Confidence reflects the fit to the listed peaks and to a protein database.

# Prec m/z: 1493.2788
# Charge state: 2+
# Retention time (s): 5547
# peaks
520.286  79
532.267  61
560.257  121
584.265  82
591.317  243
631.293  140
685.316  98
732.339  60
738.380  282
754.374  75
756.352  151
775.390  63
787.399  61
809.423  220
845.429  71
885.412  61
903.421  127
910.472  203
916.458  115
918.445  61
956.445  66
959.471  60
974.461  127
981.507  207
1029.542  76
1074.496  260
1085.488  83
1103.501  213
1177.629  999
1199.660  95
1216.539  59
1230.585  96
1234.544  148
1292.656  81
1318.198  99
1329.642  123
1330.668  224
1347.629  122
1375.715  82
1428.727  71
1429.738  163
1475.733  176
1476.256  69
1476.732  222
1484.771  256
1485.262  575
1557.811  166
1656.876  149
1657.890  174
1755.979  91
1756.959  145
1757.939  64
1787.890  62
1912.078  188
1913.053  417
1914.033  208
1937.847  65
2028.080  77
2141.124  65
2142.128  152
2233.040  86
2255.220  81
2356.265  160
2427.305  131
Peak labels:
b5	560.257
b6	631.293
b7	732.339
b8	845.429
y8	916.458
b9	959.471
y9	1029.542
b10	1074.496
y11	1199.660
b12	1230.585
b13	1329.642
y12	1330.668
b14	1428.727
y13	1429.738
parent-NH3(2+)	1484.771
parent-NH3(2+) 13C	1485.262
y14	1557.811
y15	1656.876
y15 13C	1657.890
y16	1755.979
y18	1912.078
y20	2141.124
y20 13C	2142.128
Putative peptide: HVDAHATLNDGVVVQVMGLLSNNNQALR, high, 99%
Mods: none | Calculated monoisotopic mass: 2984.5250 Da | Share of listed intensity explained: 36% | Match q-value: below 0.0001 | Protein: Ras GTPase-activating protein-binding protein 1 (G3BP1, Q13283) | Position in protein: 79-106 | Precursor neutral mass: 2984.543 Da

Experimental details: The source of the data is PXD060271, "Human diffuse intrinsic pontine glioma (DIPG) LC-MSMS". This one is from Homo sapiens. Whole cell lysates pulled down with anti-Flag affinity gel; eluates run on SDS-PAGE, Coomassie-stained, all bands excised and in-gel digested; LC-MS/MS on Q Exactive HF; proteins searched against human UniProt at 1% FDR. The protease used was trypsin. The instrument in this experiment was Q Exactive HF; ions were fragmented by HCD.